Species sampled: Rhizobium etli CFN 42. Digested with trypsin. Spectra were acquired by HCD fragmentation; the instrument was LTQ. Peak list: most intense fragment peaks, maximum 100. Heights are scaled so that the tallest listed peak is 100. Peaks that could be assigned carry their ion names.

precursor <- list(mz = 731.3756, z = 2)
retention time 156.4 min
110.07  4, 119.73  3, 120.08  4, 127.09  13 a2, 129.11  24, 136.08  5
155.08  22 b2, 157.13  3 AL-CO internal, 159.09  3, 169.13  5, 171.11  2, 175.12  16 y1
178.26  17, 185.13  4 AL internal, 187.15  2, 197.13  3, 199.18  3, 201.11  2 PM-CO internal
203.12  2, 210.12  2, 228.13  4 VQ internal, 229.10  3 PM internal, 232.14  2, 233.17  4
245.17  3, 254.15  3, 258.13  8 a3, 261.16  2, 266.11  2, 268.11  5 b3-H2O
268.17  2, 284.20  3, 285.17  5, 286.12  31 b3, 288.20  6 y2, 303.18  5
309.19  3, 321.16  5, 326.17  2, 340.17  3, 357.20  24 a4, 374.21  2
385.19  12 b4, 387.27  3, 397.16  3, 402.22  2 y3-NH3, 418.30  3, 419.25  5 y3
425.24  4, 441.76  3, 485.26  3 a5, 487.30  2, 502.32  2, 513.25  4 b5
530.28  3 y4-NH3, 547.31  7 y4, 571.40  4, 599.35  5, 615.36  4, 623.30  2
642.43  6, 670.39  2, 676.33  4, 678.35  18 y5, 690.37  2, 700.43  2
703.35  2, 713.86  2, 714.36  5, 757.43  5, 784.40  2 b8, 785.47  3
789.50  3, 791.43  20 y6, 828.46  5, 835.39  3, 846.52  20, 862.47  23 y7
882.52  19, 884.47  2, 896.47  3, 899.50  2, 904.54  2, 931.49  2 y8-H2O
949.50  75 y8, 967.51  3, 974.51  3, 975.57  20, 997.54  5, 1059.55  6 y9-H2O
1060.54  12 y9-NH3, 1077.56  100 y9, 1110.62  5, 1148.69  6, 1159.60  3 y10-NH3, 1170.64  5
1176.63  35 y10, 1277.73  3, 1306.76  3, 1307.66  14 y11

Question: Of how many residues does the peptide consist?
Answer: 13 amino acid residues.

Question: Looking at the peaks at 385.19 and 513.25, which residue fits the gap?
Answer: The step is 128.06; glutamine (Q) has residue mass 128.06 and matches it.

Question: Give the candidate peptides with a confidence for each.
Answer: GPMVQSALMQMLR
Probability: 0.99